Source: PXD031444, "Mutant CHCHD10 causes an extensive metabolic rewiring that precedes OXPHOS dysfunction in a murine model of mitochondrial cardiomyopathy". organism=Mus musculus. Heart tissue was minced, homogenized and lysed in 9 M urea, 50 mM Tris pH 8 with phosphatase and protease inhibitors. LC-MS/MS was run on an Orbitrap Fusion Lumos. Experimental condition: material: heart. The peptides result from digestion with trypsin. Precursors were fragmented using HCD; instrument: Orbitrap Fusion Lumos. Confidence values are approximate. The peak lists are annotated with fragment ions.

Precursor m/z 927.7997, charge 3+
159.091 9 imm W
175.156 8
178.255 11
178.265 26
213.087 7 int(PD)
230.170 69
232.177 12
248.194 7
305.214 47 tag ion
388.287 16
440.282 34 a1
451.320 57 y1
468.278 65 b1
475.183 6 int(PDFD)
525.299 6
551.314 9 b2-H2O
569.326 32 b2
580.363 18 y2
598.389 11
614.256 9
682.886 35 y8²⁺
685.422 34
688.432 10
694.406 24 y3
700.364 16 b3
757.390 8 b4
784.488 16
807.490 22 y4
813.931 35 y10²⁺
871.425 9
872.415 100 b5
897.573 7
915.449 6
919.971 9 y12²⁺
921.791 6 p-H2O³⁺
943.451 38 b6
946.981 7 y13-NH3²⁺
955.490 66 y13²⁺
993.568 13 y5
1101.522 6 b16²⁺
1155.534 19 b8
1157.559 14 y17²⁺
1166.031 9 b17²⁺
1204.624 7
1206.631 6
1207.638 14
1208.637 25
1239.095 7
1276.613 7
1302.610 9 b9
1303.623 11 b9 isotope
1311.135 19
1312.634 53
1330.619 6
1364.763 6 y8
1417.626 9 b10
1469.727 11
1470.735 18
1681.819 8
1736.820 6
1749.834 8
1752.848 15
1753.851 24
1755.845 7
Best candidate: [TMTpro]-YTMGDAPDFDRSQWLNEK[TMTpro] (confidence 99%)
Modifications: a TMTpro tag on the N-terminus and a TMTpro tag on K18
Error: +1.7 ppm
Observed mass: 2780.377 Da
Residues whose order the peaks leave open: P7-D8, R11-Q13